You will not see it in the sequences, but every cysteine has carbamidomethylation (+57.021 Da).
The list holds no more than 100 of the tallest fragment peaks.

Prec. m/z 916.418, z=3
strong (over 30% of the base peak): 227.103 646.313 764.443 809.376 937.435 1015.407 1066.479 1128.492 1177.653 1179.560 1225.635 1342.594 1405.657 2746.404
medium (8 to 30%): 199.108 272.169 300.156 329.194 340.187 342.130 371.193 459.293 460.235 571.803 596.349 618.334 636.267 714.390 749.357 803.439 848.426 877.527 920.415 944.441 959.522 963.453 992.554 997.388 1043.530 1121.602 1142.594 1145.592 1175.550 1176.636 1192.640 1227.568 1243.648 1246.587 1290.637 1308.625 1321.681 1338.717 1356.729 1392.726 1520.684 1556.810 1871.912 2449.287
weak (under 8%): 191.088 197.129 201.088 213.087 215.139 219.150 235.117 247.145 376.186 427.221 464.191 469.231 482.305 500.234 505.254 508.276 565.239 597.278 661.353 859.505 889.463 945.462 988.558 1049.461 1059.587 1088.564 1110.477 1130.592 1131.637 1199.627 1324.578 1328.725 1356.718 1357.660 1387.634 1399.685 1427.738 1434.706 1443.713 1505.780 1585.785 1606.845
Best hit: YTDPHNDTALVDPEIEQYWMGPR, 99%
Molecular formula: C122H175N31O40S
Explained intensity: 46%
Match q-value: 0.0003
Species: Streptomyces rimosus
Marked peaks:
y2+: 272.169
y3+: 329.194
y4+: 460.235
y5+: 646.313
y6+: 809.376
y7+: 937.435
y8+: 1066.479
y9+: 1179.560
y11+: 1405.657
y12+: 1520.684
b9+: 1015.407
b10+: 1128.492
b11+: 1227.568
b12+: 1342.594
y7-NH3+: 920.415
y8-NH3+: 1049.461
y11-H2O+: 1387.634
y16-NH3++: 944.441
y20-H2O++: 1175.550
b10-H2O+: 1110.477
b12-H2O+: 1324.578
int(PE-CO): 199.108
int(DP): 213.087
int(PE): 227.103
int(PH): 235.117
int(PEI): 340.187
int(DPE): 342.130
int(IEQ): 371.193
int(DPHN): 464.191
int(PEIE): 469.231
int(EIEQ): 500.234
int(PHNDT): 565.239

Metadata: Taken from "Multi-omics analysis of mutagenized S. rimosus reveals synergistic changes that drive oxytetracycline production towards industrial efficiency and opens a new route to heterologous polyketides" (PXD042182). The sample under study is from Streptomyces rimosus subsp. rimosus. Sample details: material: cells. The sample was digested using trypsin. Note that the instrument was Q Exactive HF. Fragments with a clear isotope pattern were recalculated as singly charged ions.